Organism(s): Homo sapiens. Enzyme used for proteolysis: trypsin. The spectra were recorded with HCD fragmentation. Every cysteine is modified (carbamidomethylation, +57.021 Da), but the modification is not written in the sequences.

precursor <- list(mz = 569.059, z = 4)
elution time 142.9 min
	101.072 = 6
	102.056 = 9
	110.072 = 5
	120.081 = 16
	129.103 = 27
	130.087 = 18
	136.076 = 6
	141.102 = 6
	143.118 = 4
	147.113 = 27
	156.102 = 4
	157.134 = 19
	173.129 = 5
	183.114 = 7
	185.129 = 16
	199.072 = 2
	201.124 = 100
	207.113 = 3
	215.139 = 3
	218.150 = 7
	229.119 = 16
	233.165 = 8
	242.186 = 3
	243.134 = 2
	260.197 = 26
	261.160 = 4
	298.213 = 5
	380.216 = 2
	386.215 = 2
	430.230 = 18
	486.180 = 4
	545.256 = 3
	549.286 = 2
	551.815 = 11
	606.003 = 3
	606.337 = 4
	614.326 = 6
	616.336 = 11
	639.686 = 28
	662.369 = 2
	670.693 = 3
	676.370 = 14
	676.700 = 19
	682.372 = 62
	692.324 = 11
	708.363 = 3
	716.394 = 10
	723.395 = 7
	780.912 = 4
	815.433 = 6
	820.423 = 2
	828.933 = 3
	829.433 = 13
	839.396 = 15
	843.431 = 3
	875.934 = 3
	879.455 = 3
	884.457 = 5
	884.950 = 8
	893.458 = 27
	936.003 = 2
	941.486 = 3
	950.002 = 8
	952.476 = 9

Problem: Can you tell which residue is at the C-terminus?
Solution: Lysine, written K.

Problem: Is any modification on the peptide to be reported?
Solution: No modifications to list.

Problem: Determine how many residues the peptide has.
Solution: Residues: 19.

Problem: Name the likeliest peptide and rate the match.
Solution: DLQTRVESLESQTRQLELK [0.99]

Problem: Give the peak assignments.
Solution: y1 (147.113); y2 (260.197); y9^2 (551.815); y10^2 (616.336); y12^2 (716.394); y13^2 (780.912); y15^3 (606.003); y16^3 (639.686); y17^3 (682.372); b2 (229.119); b5 (614.326); y1-18 (129.103); y1-17 (130.087); y2-18 (242.186); a2 (201.124); int(LE-28) (215.139); int(LE) (243.134); int(QTR) (386.215); Q immonium (101.072); E immonium (102.056); y15^3 M+1 (606.337)

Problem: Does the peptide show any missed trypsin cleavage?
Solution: Yes, 2: after R5 and R14.

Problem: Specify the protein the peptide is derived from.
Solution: C-Jun-amino-terminal kinase-interacting protein 4 (SPAG9, O60271), residues 116 to 134.